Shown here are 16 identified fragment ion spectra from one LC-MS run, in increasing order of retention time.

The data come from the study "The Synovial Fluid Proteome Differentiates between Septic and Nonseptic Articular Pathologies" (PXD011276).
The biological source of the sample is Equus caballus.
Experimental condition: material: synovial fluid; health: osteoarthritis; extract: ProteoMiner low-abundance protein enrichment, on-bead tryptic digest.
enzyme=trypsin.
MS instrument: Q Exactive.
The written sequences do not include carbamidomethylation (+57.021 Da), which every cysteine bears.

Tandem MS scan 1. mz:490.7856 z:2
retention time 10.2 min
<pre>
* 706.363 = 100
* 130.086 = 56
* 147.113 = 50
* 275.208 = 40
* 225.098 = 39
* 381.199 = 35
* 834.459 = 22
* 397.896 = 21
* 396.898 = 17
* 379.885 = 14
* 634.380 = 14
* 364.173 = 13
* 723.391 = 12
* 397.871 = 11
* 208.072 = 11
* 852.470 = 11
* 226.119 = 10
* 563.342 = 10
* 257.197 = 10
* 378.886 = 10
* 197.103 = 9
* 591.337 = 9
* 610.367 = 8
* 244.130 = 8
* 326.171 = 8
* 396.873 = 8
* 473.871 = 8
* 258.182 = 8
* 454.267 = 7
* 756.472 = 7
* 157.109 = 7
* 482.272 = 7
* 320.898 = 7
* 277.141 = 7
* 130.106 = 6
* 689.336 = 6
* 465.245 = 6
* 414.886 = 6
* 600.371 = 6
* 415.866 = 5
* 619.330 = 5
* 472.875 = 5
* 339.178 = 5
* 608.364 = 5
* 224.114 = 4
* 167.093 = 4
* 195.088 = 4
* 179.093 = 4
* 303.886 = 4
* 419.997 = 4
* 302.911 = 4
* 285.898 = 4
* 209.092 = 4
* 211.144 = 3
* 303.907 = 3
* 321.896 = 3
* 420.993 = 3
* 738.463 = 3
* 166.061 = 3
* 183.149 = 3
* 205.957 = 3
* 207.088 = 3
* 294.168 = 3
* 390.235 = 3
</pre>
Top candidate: SHRPLDKK
Confidence: confident
Also possible: none in contention
Modified residues: none; From protein: Fibrinogen beta chain (FGB, F6PH38)
Peak labels:
ion	m/z
y1-NH3	130.086
y1	147.113
internal PL-CO	183.149
a2	197.103
b2-H2O	207.088
internal PL	211.144
b2	225.098
internal DK	244.130
y2-H2O	257.197
y2-NH3	258.182
y2	275.208
internal HR	294.168
internal PLD	326.171
b3-NH3	364.173
b3	381.199
y3	390.235
internal PLDK	454.267
precursor-NH3 2+	482.272
a5	563.342
b5	591.337
y5	600.371
b6-NH3	689.336
b6	706.363
y6-H2O	738.463
y6	756.472
b7	834.459

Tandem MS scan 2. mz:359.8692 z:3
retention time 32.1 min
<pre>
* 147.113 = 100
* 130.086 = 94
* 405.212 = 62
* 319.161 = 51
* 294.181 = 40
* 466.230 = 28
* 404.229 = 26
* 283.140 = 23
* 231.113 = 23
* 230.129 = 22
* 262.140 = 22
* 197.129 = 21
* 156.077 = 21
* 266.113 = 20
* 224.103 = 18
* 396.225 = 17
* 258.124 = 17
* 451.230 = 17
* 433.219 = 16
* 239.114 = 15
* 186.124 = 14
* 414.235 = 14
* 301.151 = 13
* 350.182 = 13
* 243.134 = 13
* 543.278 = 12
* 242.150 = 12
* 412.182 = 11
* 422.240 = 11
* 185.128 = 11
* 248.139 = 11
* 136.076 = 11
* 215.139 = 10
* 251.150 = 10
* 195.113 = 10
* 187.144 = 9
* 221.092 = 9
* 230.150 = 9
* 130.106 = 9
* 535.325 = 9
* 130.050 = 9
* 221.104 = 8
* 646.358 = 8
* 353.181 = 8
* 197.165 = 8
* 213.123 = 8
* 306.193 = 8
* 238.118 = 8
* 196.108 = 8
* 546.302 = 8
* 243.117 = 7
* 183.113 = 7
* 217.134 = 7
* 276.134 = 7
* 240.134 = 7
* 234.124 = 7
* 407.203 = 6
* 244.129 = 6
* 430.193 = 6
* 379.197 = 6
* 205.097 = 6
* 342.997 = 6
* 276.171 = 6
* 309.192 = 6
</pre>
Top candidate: DGKIEIQFK
Confidence: confident
Also possible: none in contention
Modified residues: none; From protein: Vitamin K-dependent protein S (PROS1, A0A3Q2HAN3)
Peak labels:
ion	m/z
y1-NH3	130.086
y1	147.113
y2-H2O	276.171
b3-H2O	283.140
y2	294.181
b3	301.151
b4-H2O	396.225
y3-H2O	404.229
y3-NH3	405.212
b4	414.235
y3	422.240
y4	535.325
b5	543.278
y5-H2O	646.358

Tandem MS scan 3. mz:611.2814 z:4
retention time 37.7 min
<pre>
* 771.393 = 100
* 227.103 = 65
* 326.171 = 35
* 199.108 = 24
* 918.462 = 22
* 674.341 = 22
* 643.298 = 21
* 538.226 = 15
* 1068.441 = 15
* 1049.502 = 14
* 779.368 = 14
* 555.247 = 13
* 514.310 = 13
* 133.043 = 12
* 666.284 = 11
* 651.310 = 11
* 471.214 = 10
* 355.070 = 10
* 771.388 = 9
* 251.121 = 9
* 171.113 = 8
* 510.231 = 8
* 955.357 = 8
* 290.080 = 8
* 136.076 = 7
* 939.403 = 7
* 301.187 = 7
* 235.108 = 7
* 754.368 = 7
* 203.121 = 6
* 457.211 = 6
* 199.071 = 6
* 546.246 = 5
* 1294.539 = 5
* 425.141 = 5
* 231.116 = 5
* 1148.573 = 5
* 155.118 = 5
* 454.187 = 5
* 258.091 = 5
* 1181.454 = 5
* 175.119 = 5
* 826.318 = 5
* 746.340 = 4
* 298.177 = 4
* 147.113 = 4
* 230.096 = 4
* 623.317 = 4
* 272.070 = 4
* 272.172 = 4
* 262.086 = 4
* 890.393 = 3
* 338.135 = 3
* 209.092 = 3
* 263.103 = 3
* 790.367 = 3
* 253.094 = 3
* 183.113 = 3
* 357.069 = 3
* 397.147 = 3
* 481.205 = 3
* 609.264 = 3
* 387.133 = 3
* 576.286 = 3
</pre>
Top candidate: LGDDHLQCEPEVMFPCGRPGK
Confidence: confident
Also possible: none in contention
Modified residues: only the fixed ones; From protein: Vitamin K-dependent protein C (PROC, A0A5F5PZL5)
Peak labels:
ion	m/z
imm. C(cam)	133.043
y1	147.113
b2	171.113
internal EP-CO	199.108
internal VM-CO	203.121
internal EP-H2O	209.092
internal EP	227.103
internal PC-CO	230.096
internal VM	231.116
internal DH	253.094
internal PC	258.091
internal CE-CO	262.086
internal CE-H2O	272.070
internal CE	290.080
y3	301.187
internal PEV	326.171
internal CEP	387.133
internal GDDH	425.141
internal PEVM	457.211
internal PCGR	471.214
internal DDHL	481.205
a5	510.231
y5	514.310
b5	538.226
y14 3+	555.247
a6	623.317
b6	651.310
y6	674.341
y7-NH3	754.368
y7	771.393
b7	779.368
y8	918.462
b8	939.403
y9	1049.502
b9	1068.441
y10	1148.573
b11	1294.539

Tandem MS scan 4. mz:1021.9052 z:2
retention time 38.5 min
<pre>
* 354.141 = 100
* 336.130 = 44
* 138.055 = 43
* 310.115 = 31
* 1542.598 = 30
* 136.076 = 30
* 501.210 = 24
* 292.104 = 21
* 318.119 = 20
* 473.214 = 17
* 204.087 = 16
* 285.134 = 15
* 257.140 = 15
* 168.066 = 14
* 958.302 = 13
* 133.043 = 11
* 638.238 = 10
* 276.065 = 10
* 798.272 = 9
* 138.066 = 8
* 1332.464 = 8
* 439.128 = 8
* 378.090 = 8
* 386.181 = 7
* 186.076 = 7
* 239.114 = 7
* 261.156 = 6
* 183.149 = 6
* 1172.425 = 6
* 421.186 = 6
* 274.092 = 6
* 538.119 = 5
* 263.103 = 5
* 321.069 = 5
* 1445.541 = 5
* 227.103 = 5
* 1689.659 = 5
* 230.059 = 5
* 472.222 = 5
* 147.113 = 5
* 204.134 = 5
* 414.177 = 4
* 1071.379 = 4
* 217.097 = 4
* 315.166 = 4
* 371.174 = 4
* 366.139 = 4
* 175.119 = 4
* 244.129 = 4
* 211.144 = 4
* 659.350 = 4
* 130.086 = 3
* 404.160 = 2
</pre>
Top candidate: DTHFPICTLCCGCCNK
Confidence: confident
Also possible: none in contention
Modified residues: only the fixed ones
Peak labels:
ion	m/z
y1-NH3	130.086
imm. C(cam)	133.043
y1	147.113
internal PI-CO	183.149
internal PI	211.144
internal TH	239.114
y2-NH3	244.129
internal HF-CO	257.140
y2	261.156
internal HF	285.134
internal CC	321.069
b3-H2O	336.130
b3	354.141
internal PIC	371.174
internal CCG	378.090
internal THF	386.181
y3-NH3	404.160
y3	421.186
internal PICT	472.222
a4	473.214
b4	501.210
internal CCGC	538.119
y5	638.238
y6	798.272
y7	958.302
y8	1071.379
y9	1172.425
y10	1332.464
y11	1445.541
y12	1542.598
y13	1689.659

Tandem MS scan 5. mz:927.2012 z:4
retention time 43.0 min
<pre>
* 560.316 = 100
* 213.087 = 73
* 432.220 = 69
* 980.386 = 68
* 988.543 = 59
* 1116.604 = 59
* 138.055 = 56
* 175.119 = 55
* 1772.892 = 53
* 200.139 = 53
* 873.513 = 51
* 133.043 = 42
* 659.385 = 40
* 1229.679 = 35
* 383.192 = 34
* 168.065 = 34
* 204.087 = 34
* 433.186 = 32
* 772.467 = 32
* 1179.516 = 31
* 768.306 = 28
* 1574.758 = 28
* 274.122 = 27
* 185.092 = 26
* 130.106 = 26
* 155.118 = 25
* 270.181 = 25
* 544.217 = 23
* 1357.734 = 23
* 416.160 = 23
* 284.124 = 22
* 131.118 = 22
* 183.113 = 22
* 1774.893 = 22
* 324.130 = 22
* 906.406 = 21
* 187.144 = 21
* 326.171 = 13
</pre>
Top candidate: KAPDAGGCVHADPDLGVLCPTGCQLQDTLVKQER
Confidence: probable
Also possible: none in contention
Modified residues: only the fixed ones; From protein: Fibrinogen beta chain (FGB, F6PH38)
Peak labels:
ion	m/z
imm. C(cam)	133.043
y1	175.119
b2-NH3	183.113
internal PD-CO	185.092
b2	200.139
internal PD	213.087
internal LGV	270.181
internal LC	274.122
internal APD	284.124
internal HAD	324.130
internal PDL	326.171
internal PDLG	383.192
internal CPTG	416.160
y3	432.220
internal PTGCQ	544.217
y4	560.316
y5	659.385
y6	772.467
y7	873.513
y8	988.543
y9	1116.604
b12	1179.516
y10	1229.679
y11	1357.734
y28-H2O 2+	1574.758
y15	1772.892

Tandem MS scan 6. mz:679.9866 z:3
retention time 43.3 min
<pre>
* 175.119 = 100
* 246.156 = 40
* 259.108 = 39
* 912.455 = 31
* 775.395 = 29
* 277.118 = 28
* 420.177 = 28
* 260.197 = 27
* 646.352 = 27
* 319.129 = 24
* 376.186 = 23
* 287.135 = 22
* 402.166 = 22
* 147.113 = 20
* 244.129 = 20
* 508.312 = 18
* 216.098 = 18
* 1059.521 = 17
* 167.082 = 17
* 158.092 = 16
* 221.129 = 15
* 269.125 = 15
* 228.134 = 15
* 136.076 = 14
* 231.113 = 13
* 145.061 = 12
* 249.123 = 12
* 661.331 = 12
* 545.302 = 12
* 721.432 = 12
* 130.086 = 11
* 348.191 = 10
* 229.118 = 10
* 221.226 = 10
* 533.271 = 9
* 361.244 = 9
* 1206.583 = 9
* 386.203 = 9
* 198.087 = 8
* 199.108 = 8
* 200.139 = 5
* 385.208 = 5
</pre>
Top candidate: SGVQMNTNFFHETGLEAR
Confidence: confident
Also possible: none in contention
Modified residues: none; From protein: Apolipoprotein B (APOB, A0A3Q2HRX3)
Peak labels:
ion	m/z
b2	145.061
y1-NH3	158.092
y1	175.119
b3	244.129
y2	246.156
y5	545.302
y6	646.352
y7	775.395
y8	912.455
y9	1059.521
y10	1206.583

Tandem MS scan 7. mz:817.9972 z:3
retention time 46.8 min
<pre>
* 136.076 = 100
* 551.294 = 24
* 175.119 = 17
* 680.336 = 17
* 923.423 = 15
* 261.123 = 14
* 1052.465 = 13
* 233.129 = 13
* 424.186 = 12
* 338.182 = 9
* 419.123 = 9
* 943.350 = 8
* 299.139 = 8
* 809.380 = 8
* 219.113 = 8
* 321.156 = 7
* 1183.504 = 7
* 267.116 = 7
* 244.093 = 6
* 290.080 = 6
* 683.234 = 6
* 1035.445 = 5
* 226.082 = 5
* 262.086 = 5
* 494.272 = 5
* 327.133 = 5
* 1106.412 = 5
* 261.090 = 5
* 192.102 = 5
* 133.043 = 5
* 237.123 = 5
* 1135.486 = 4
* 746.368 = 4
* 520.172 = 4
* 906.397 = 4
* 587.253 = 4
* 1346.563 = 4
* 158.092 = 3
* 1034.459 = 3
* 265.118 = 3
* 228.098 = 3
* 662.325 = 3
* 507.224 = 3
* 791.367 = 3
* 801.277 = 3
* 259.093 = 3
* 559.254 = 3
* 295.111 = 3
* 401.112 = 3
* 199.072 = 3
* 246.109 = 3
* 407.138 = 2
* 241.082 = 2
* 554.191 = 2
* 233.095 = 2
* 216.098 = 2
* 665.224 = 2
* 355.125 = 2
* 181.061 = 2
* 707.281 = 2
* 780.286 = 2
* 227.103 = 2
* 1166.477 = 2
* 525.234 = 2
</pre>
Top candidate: YTCEEPYYYMENEEGGVYR
Confidence: confident
Also possible: none in contention
Modified residues: only the fixed ones; From protein: Complement C1s subcomponent (C1S, A0A9L0SXE9)
Peak labels:
ion	m/z
imm. C(cam)	133.043
imm. Y	136.076
y1-NH3	158.092
y1	175.119
internal EN-CO	216.098
internal EN-H2O	226.082
internal EP	227.103
internal ME-CO	233.095
internal PY-CO	233.129
a2	237.123
internal EE-H2O	241.082
internal EN	244.093
internal EE	259.093
internal ME	261.090
internal PY	261.123
internal TC	262.086
b2	265.118
internal YM-CO	267.116
internal CE	290.080
internal YM	295.111
internal YY-CO	299.139
y2-NH3	321.156
internal YY	327.133
y2	338.182
internal CEE-H2O	401.112
b3-H2O	407.138
internal CEE	419.123
internal PYY	424.186
y4	494.272
internal TCEE	520.172
y5	551.294
b4	554.191
internal PYYY	587.253
y6-H2O	662.325
b5-H2O	665.224
y6	680.336
b5	683.234
b6	780.286
y7-H2O	791.367
y7	809.380
y8-NH3	906.397
y8	923.423
b7	943.350
y9-H2O	1034.459
y9-NH3	1035.445
y9	1052.465
b8	1106.412
y10-NH3	1166.477
y10	1183.504
y11	1346.563

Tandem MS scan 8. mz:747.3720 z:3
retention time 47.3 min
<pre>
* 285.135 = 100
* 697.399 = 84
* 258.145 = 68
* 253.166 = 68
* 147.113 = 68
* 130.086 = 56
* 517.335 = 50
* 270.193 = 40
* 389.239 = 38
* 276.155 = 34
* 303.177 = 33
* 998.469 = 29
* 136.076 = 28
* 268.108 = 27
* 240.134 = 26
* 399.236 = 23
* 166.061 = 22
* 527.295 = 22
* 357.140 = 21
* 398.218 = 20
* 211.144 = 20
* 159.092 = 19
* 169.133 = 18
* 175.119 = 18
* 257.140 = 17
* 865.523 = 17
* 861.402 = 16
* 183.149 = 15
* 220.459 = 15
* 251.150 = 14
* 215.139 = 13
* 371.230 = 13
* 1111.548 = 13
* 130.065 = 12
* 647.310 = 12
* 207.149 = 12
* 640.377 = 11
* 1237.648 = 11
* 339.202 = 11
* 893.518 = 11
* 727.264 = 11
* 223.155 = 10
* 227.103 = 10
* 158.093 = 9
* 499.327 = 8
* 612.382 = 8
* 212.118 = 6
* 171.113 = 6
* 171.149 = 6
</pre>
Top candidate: FHISPEGFLTIHDVGTADAGR
Confidence: probable
Also possible: none in contention
Modified residues: none; From protein: Lactoperoxidase (PXDN, A0A9L0TF86)
Peak labels:
ion	m/z
y1-NH3	158.093
y1	175.119
internal VGT-H2O	240.134
a2	257.140
internal VGT	258.145
b2	285.135
y3	303.177
b3	398.218
y7	647.310
y9	861.402
y10	998.469
y11	1111.548

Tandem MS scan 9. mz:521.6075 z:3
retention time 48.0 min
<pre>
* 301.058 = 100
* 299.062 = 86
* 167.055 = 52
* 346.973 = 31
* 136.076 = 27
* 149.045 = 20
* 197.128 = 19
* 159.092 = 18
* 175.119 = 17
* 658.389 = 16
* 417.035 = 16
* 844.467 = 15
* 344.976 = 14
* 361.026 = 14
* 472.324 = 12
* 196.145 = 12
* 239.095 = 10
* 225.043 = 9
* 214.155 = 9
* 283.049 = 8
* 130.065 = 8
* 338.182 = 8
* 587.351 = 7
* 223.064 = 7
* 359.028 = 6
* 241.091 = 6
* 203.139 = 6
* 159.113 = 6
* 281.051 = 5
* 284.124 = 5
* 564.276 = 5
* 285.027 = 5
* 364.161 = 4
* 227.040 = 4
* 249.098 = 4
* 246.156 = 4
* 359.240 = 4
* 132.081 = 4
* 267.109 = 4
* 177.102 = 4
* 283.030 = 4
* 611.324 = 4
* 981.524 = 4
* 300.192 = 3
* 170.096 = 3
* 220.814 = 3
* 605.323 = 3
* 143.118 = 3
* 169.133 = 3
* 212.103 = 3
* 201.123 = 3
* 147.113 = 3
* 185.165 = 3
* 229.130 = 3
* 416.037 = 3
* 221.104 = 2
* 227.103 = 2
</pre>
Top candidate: QINPEHWADILAR
Confidence: confident
Also possible: none in contention
Modified residues: none; From protein: Matrix remodeling associated 5 (MXRA5, F6PJV0)
Peak labels:
ion	m/z
imm. W	159.092
y1	175.119
a2	214.155
y2-NH3	229.130
y2	246.156
b3-H2O	338.182
y3	359.240
y4	472.324
b5-H2O	564.276
y5	587.351
y6	658.389
y7	844.467
y8	981.524

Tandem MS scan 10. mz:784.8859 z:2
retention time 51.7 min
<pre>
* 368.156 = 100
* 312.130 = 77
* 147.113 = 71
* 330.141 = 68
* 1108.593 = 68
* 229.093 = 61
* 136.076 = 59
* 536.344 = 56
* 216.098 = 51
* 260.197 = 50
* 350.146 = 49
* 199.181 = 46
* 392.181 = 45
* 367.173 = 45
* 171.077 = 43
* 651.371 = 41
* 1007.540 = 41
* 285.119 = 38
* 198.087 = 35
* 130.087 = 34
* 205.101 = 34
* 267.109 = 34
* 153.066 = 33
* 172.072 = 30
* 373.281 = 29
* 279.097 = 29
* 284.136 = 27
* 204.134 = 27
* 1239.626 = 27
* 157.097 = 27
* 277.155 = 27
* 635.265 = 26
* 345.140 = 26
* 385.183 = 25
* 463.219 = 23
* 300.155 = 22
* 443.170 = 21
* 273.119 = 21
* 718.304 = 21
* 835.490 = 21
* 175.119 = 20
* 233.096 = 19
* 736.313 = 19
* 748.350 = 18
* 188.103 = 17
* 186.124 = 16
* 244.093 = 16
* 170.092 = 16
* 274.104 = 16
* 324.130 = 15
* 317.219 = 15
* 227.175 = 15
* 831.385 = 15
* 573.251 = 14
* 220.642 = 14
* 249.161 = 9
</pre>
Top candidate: GGNTMTGDAIDYLIK
Confidence: confident
Also possible: none in contention
Modified residues: none; From protein: Collagen alpha-1(XII) chain (COL12A1, A0A3Q2HPX3)
Peak labels:
ion	m/z
y1-NH3	130.087
imm. Y	136.076
y1	147.113
b3	229.093
internal GDA	244.093
y2	260.197
internal GNT	273.119
internal TGD	274.104
internal DAI	300.155
b4-H2O	312.130
b4	330.141
internal TGDA	345.140
y3	373.281
internal IDY	392.181
b5-H2O	443.170
internal AIDY	463.219
y4	536.344
y5	651.371
y7	835.490
y9	1007.540
y10	1108.593
y11	1239.626

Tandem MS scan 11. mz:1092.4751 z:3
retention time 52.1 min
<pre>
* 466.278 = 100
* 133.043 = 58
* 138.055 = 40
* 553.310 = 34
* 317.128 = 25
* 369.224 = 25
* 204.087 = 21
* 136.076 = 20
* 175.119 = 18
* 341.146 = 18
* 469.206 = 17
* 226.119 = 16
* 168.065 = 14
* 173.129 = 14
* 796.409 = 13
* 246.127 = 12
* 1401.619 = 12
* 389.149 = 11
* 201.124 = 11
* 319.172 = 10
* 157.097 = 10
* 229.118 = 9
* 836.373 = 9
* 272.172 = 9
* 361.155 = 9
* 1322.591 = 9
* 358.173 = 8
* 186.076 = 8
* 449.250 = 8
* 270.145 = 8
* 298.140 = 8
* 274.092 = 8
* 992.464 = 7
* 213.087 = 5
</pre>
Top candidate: VECYSGYSLPDQQSLM(ox)TCTENGWSPPPR
Confidence: probable
Also possible: none in contention
Modified residues: oxidation on M16; From protein: Complement factor H (CFH, F7E3H8)
Peak labels:
ion	m/z
imm. C(cam)	133.043
imm. Y	136.076
y1	175.119
a2	201.124
internal PD	213.087
b2	229.118
y2	272.172
internal PDQ	341.146
a3	361.155
y3	369.224
b3	389.149
y4-NH3	449.250
y4	466.278
internal PDQQ	469.206
y5	553.310
y7	796.409
y12	1401.619

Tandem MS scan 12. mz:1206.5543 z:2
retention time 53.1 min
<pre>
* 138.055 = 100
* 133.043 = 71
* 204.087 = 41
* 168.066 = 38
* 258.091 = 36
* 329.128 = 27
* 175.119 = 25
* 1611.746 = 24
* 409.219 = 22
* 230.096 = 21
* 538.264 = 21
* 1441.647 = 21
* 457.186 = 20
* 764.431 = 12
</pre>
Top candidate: ALCPCAQGLQCSCAALLEYAR
Confidence: probable
Also possible: none in contention
Modified residues: only the fixed ones; From protein: von Willebrand factor (VWF, A0A9L0R734)
Peak labels:
ion	m/z
imm. C(cam)	133.043
y1	175.119
internal PCA	329.128
y3	409.219
internal PCAQ	457.186
y4	538.264
y6	764.431
y12	1441.647
y14	1611.746

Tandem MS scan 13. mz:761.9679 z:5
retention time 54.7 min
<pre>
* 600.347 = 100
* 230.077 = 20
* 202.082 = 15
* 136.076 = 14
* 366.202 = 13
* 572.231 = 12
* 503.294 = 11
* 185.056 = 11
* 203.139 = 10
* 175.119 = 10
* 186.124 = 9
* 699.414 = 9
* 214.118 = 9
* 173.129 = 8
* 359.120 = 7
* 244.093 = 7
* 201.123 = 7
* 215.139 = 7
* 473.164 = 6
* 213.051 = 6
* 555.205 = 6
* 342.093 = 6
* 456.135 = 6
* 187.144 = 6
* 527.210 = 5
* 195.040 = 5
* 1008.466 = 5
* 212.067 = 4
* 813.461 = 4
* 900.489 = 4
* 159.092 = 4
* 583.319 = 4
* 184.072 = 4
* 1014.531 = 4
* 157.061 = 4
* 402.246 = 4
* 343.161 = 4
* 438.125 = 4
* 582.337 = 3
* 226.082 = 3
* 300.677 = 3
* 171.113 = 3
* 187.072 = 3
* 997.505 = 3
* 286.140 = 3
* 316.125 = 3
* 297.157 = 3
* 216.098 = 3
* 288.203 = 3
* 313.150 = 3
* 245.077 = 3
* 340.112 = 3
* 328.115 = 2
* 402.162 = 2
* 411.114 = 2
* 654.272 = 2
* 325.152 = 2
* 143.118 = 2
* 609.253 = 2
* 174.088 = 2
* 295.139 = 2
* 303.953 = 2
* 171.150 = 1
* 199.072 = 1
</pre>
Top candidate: DNENVVGEYSSELEKHQLYIDETVNSNVPTNIR
Confidence: probable
Also possible: none in contention
Modified residues: none; From protein: Fibrinogen beta chain (FGB, F6PH38)
Peak labels:
ion	m/z
imm. Y	136.076
internal TV-CO	173.129
y1	175.119
internal NV-CO	186.124
internal GE	187.072
internal TV	201.123
a2	202.082
b2-H2O	212.067
b2-NH3	213.051
internal NV	214.118
internal TN	216.098
internal NE-H2O	226.082
b2	230.077
internal NE	244.093
internal DE	245.077
internal VGE	286.140
y2	288.203
internal PTN-H2O	295.139
y5 2+	300.677
internal PTN	313.150
internal NSN	316.125
internal ENV-H2O	325.152
b3-NH3	342.093
internal ENV	343.161
b3	359.120
y3	402.246
b4-NH3	456.135
b4	473.164
y4	503.294
b5-NH3	555.205
b5	572.231
y5-H2O	582.337
y5-NH3	583.319
y5	600.347
b6-NH3	654.272
y6	699.414
y7	813.461
y8	900.489
y9-NH3	997.505
y9	1014.531

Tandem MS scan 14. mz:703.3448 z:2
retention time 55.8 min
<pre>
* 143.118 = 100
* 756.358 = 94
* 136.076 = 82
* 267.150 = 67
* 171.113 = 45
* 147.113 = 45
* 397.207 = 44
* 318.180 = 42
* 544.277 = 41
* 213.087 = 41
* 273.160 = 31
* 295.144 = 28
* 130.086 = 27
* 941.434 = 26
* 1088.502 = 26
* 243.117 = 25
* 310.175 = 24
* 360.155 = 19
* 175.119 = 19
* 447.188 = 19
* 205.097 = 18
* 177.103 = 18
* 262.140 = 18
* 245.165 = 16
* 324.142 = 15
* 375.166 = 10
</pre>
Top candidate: GLFFGQPDFSYK
Confidence: confident
Also possible: none in contention
Modified residues: none; From protein: Secreted frizzled-related protein 2 (SFRP2, A0A9L0T1H4)
Peak labels:
ion	m/z
y1-NH3	130.086
imm. Y	136.076
a2	143.118
y1	147.113
b2	171.113
internal FG-CO	177.103
internal FG	205.097
internal PD	213.087
internal FF-CO	267.150
internal FF	295.144
y2	310.175
b3	318.180
internal PDF	360.155
y3	397.207
internal PDFS	447.188
y4	544.277
y6	756.358
y8	941.434
y9	1088.502

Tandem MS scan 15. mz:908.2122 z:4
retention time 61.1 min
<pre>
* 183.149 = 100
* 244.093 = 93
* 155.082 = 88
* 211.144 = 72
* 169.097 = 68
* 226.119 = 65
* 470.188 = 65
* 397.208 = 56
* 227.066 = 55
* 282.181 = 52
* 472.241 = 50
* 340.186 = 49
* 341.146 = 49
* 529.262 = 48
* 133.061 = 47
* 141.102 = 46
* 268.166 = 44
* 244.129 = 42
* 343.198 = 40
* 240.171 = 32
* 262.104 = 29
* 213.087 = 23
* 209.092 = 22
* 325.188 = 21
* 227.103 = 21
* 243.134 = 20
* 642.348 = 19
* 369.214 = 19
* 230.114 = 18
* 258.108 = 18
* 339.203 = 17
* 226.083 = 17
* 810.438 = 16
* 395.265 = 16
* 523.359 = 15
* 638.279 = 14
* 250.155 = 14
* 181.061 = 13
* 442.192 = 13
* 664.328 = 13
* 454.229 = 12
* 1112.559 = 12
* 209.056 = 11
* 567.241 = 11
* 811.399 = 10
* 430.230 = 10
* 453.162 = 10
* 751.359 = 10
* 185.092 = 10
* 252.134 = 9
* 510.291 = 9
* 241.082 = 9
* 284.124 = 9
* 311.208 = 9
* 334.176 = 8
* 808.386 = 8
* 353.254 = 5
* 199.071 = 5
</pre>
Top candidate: DKVSSFFSTLKEESQDKPLALPDQEPALGPLEN
Confidence: probable
Also possible: none in contention
Modified residues: none; From protein: Apolipoprotein A-IV (APOA4, F6RZ27)
Peak labels:
ion	m/z
y1	133.061
b2-H2O	226.119
b2-NH3	227.103
y2-H2O	244.093
b2	244.129
y2	262.104
internal LGP	268.166
internal PLA	282.181
b3-H2O	325.188
internal PALG	339.203
internal PLE	340.186
internal PDQ	341.146
b3	343.198
internal PLAL	395.265
internal ALPD	397.208
b4	430.230
y4-H2O	454.229
internal PDQE	470.188
y4	472.241
y5	529.262
internal PDQEP	567.241
internal PDQEPA	638.279
y6	642.348
b6	664.328
y8	810.438
b7	811.399
b10	1112.559

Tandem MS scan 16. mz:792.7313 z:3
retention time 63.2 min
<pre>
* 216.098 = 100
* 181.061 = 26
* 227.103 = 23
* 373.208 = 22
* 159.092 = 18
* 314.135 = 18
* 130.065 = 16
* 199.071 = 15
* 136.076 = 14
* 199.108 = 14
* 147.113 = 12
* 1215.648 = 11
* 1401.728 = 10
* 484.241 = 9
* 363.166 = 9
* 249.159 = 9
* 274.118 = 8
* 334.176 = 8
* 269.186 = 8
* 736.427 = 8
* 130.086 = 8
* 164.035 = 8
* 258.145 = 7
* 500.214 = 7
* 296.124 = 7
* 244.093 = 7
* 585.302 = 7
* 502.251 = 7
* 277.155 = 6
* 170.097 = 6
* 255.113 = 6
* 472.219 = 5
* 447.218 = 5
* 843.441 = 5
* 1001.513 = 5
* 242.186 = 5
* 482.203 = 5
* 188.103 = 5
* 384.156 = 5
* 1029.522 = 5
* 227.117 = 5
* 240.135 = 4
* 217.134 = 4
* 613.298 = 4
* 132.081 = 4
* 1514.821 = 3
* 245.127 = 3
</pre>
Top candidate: SQFPESWLWTIEELKEPEK
Confidence: confident
Also possible: none in contention
Modified residues: none; From protein: Complement C3 (C3, A0A9L0RG95)
Peak labels:
ion	m/z
y1-NH3	130.086
y1	147.113
imm. W	159.092
a2	188.103
b2-NH3	199.071
internal PE-CO	199.108
b2	216.098
internal FP-CO	217.134
internal PE	227.103
internal LK	242.186
internal FP	245.127
y2-H2O	258.145
internal SW	274.118
internal PES-H2O	296.124
internal PES	314.135
b3	363.166
y3	373.208
y4-H2O	484.241
internal PESW	500.214
y4	502.251
internal PESWL	613.298
y8	1001.513
y10	1215.648
y11	1401.728
y12	1514.821